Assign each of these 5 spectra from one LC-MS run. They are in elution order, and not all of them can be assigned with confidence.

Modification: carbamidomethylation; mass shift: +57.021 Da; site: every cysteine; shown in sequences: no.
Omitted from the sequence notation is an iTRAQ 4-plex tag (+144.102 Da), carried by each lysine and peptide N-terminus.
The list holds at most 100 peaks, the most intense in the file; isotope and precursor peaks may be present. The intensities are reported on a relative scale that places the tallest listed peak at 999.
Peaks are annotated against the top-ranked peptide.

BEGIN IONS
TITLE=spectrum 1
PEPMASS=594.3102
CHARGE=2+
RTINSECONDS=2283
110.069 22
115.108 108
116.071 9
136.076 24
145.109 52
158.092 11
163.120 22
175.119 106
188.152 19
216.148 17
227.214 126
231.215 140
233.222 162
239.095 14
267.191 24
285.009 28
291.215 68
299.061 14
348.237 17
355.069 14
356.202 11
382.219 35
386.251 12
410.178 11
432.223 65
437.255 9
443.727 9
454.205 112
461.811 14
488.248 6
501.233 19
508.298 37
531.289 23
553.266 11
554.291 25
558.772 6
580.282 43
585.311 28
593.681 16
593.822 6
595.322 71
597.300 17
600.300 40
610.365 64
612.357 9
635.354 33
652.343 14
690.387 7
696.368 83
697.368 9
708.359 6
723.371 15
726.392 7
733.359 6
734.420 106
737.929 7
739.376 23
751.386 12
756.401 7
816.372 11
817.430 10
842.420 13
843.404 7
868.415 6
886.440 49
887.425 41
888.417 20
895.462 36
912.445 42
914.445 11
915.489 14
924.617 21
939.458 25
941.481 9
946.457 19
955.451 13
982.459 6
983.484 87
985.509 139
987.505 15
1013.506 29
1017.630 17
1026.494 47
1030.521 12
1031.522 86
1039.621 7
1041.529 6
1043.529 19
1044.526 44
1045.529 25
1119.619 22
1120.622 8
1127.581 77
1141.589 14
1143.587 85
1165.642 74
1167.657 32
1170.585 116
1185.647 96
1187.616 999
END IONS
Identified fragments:
| m/z | ion |
|---|---|
| 175.12 | y1 +R |
| 437.26 | y3 +YV |
| 635.35 | y5 +PT |
| 734.42 | y6 +V |
| 216.15 | b1 +A |
| 454.21 | b3 +TD(+21.98) |
| 553.27 | b4 +V |
| 751.39 | b6 +PT |
| 914.45 | b7 +Y |
| 1013.51 | b8 +V |
| 158.09 | y1-NH3 |
| 955.45 | y8-NH3 |
| 733.36 | b6-H2O |
| 188.15 | a1 |
| 886.44 | a7 |
| 985.51 | a8 |
| 585.31 | precursor-H2O++ |
| 1187.62 | precursor |
| 136.08 | imm Y |
| 145.11 | tag ion |
| 115.11 | reporter |
Peptide: ATDVPTYVR, carrying a sodium ion in place of a proton (+21.982 Da) at an undetermined site (prob. 0.40)

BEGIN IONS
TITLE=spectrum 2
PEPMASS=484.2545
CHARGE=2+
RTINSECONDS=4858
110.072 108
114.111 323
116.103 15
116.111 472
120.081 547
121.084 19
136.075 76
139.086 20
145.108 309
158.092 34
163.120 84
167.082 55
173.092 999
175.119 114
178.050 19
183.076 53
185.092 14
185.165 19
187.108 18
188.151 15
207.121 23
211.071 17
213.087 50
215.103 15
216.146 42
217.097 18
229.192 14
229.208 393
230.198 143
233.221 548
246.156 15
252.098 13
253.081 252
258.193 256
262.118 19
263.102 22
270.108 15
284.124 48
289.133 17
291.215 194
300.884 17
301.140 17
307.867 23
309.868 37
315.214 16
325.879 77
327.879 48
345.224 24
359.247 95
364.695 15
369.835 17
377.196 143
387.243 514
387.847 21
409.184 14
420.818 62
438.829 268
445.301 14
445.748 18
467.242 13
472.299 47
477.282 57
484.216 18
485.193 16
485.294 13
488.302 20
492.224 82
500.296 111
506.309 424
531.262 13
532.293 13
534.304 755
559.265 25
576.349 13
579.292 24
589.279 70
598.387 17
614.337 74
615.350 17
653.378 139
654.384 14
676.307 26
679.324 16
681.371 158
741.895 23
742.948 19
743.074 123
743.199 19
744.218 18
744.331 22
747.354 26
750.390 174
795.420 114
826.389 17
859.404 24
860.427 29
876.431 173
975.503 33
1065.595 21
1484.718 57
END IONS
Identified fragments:
| m/z | ion |
|---|---|
| 173.09 | y2 +PG |
| 258.19 | b1 +L |
| 534.30 | b3 +EF |
| 681.37 | b4 +F |
| 795.42 | b5 +N |
| 270.11 | y3-NH3 |
| 230.20 | a1 |
| 359.25 | a2 |
| 506.31 | a3 |
| 653.38 | a4 |
| 262.12 | int. FN |
| 120.08 | imm F |
| 145.11 | tag ion |
| 114.11 | reporter |
| 116.10 | reporter |
| 116.11 | reporter |
| 121.08 | imm F isotope |
| 654.38 | a4 isotope |
Peptide: LEFFNPG (prob. 0.90)
Error: +1.2 ppm
Organism: Neisseria gonorrhoeae
Peptide ends: one end was not made by the enzyme
Order not shown by the fragments: E2-F3, P6-G7

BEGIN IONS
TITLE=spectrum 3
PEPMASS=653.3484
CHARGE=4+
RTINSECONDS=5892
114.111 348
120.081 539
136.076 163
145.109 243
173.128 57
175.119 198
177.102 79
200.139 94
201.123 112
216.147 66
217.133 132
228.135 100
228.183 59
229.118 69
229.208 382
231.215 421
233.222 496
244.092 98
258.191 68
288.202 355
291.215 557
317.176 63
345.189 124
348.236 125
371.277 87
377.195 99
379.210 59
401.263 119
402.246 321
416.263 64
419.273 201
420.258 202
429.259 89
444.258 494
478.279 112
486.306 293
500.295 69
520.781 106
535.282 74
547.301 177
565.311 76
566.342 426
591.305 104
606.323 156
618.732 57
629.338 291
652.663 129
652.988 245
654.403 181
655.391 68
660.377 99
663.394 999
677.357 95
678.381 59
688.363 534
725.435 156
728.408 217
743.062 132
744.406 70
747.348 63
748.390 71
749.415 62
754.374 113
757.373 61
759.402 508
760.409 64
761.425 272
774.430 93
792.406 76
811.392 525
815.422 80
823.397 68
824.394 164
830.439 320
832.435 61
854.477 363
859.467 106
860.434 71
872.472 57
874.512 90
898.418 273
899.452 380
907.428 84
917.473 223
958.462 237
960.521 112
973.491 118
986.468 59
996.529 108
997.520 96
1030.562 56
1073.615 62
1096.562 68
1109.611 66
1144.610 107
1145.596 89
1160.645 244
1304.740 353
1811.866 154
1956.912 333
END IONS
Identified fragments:
| m/z | ion |
|---|---|
| 291.22 | y1 +K |
| 419.27 | y2 +Q |
| 566.34 | y3 +F |
| 663.39 | y4 +P |
| 996.53 | y7 +GFE |
| 1109.61 | y8 +L |
| 258.19 | b1 +I |
| 371.28 | b2 +L |
| 486.31 | b3 +N(+0.98) |
| 688.36 | b5 +SD |
| 759.40 | b6 +A |
| 830.44 | b7 +A |
| 917.47 | b8 +S |
| 1030.56 | b9 +L |
| 1144.61 | b10 +N |
| 401.26 | y2-H2O |
| 402.25 | y2-NH3 |
| 774.43 | y5-H2O |
| 899.45 | b8-H2O |
| 120.08 | imm F |
| 145.11 | tag ion |
| 114.11 | reporter |
| 760.41 | b6 isotope |
Peptide: ILN(+0.98)SDAASLNIDQLGFEPFQK isolated at M+1 (prob. 0.90)
Order not shown by the fragments: S4-D5, I11-Q13, G15-E17

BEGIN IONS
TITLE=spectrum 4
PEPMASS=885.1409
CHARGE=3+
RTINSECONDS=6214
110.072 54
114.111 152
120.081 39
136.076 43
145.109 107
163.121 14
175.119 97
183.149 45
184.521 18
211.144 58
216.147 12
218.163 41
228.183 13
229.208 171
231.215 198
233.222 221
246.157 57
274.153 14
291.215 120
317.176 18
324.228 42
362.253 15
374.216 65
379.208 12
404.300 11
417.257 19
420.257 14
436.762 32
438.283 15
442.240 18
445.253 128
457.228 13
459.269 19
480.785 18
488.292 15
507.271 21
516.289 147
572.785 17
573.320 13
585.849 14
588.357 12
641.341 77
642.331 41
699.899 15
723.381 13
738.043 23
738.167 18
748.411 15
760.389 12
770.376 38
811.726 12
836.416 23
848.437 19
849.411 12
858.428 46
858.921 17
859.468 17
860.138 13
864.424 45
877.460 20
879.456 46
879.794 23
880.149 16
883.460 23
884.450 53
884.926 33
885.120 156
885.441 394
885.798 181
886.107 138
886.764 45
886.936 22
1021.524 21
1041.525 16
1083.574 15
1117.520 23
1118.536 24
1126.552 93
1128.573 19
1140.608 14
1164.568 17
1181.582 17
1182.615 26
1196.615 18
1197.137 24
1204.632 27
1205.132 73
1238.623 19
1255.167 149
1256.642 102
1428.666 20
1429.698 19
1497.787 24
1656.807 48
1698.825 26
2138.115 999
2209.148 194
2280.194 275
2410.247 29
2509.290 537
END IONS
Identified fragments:
| m/z | ion |
|---|---|
| 175.12 | y1 +R |
| 641.34 | y5 |
| 770.38 | y6 +E |
| 883.46 | y7 +L |
| 442.24 | y7++ |
| 1126.55 | y9 +GW |
| 858.43 | y14++ |
| 2138.12 | y18 |
| 2209.15 | y19 +A |
| 2280.19 | y20 +A |
| 1140.61 | y20++ |
| 1204.63 | y21++ +Q |
| 246.16 | b1 +T |
| 374.22 | b2 +Q |
| 445.25 | b3 +A |
| 516.29 | b4 +A |
| 1698.83 | y14-NH3 |
| 849.41 | y14-H2O++ |
| 218.16 | a1 |
| 417.26 | a3 |
| 488.29 | a4 |
| 879.46 | precursor-NH3+++ |
| 183.15 | int. PL-CO |
| 211.14 | int. PL |
| 324.23 | int. PLL |
| 110.07 | imm H |
| 145.11 | tag ion |
| 114.11 | reporter |
| 879.79 | precursor-NH3+++ isotope |
| 1205.13 | y21++ isotope |
Peptide: TQAAPLLVPLVEEGWLEHEVTR + a sodium ion in place of a proton (+21.982 Da) (site open) (prob. 0.90)
Organism: Neisseria gonorrhoeae

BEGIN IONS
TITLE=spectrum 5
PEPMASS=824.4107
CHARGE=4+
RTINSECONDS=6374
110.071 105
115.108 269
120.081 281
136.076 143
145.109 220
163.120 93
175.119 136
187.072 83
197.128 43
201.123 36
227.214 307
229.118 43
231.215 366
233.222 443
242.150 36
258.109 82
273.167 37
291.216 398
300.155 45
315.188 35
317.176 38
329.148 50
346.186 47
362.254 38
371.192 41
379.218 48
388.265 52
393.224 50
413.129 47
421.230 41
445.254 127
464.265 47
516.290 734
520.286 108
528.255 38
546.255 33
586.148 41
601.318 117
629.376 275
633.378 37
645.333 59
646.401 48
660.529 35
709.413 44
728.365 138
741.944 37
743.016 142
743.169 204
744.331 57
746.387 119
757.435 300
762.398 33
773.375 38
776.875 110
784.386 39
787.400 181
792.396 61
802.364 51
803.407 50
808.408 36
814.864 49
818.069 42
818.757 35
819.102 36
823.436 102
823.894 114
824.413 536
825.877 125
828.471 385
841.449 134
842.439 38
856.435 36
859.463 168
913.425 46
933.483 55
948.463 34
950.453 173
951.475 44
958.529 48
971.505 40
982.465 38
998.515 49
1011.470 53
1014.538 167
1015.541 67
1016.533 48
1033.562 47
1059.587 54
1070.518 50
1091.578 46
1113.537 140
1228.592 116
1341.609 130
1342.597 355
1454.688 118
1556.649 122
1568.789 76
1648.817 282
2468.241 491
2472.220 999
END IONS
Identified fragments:
| m/z | ion |
|---|---|
| 175.12 | y1 +R |
| 393.22 | y3 +FA |
| 464.27 | y4 +A |
| 601.32 | y5 +H |
| 787.40 | y6 +W |
| 950.45 | y7 +Y |
| 1113.54 | y8 +Y |
| 1341.61 | y10 +NN |
| 1454.69 | y11 +I |
| 784.39 | y12++ +L |
| 346.19 | b2 +NS |
| 445.25 | b3 +V |
| 516.29 | b4 +A |
| 629.38 | b5 +L |
| 757.44 | b6 +Q |
| 828.47 | b7 +A |
| 824.41 | precursor++++ |
| 258.11 | int. DAA |
| 300.16 | int. AVE |
| 371.19 | int. IDAA |
| 110.07 | imm H |
| 120.08 | imm F |
| 136.08 | imm Y |
| 145.11 | tag ion |
| 115.11 | reporter |
Peptide: NSVALQAVEN(+0.98)GEIDAALINNYYWHAFAR (prob. 0.80) or NSVALQAVENGEIDAALINN(+0.98)YYWHAFAR (prob. 0.10)

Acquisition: Species of origin: Neisseria gonorrhoeae. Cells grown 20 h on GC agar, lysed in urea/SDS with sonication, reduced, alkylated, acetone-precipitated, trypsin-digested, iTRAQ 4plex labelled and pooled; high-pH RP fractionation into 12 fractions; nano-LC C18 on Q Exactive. Sample details: material: cells; medium: GC agar; time: 20 h growth; extract: whole-cell lysate, tryptic peptides; itraq channels: reference strain ATCC 49226 (114) and three cephalosporin-resistant clinical isolates (115, 116, 117). The proteins had been digested by trypsin. Instrument used: Q Exactive.